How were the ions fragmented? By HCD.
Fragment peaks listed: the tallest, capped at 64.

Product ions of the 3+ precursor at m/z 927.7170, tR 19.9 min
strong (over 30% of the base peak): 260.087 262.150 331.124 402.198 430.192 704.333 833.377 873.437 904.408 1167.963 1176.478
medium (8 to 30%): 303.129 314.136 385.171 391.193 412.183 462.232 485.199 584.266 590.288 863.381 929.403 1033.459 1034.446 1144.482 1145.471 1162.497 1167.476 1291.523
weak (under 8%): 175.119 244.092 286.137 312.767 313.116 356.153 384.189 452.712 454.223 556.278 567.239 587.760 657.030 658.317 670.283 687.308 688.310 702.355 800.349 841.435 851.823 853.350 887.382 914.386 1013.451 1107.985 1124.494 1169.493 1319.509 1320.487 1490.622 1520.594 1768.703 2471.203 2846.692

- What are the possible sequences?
    SGDAVPSGNEVSENM(ox)EEEAENQAESR - 0.98

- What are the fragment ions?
  y21^2 (1176.48) | b4 (331.12) | b5 (430.19) | a5 (402.20) | y6 (704.33) | y8 (904.41) | y21-17^2 (1167.96) | b3 (260.09) | y7 (833.38) | y2 (262.15) | y9 (1033.46) | internal-PSGNEV (584.27) | y10 (1162.50) | b5-18 (412.18) | y4 (462.23) | internal-PSGNE (485.20) | y10-17 (1145.47) | y11 (1291.52) | y10-18 (1144.48) | y3 (391.19) | y5 (590.29) | y21-18^2 (1167.48) | a4 (303.13) | b4-18 (313.12) | b11 (1013.45) | y1 (175.12) | y15 (1768.70) | b15 (1490.62) | y8-17 (887.38) | b10 (914.39) | y6-17 (687.31) | internal-DAV (286.14) | internal-NE (244.09) | y8^2 (452.71)

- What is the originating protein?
  Nuclear autoantigenic sperm protein (NASP, P49321), residues 745 to 770.

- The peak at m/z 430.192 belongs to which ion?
  It is b5 at m/z 430.192: the first 5 residues (SGDAV), charge 1+.

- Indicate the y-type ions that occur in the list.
  y1, y2, y3, y4, y5, y6, y7, y8, y9, y10, y11, y15 and y21.